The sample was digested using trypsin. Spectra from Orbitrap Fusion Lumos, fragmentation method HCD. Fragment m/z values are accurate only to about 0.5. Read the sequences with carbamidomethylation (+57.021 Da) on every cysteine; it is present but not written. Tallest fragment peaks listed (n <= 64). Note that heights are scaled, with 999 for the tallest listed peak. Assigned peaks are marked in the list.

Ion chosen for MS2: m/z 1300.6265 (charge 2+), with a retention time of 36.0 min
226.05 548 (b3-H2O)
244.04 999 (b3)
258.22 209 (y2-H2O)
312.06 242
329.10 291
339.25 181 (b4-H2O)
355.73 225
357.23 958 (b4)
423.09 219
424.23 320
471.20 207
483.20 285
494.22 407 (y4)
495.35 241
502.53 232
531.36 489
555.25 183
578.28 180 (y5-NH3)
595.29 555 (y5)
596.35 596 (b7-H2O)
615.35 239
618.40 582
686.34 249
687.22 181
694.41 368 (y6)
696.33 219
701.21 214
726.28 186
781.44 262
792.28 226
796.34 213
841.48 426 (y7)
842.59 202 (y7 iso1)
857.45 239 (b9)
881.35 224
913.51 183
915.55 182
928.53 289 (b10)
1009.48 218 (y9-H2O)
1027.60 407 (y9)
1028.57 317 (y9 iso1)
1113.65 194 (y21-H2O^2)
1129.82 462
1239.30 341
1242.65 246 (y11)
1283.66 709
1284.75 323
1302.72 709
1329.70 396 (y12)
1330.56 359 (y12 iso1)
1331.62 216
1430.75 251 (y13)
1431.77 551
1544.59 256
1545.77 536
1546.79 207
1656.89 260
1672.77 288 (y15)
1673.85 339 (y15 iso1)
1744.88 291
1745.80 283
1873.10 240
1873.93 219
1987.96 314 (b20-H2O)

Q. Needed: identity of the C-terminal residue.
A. That is lysine (K).

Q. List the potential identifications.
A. GSVIISGDQAQNTSNTGEFVTAFEK - very high, 99%

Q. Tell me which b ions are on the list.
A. b3, b4, b9 and b10.

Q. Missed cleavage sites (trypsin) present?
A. None present.

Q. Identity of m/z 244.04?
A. m/z: 244.04 | Ion: b3 | Description: the first 3 residues (GSV), charge 1+

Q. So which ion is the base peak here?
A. Identity of m/z 244.04: b3 - the first 3 residues (GSV), charge 1+.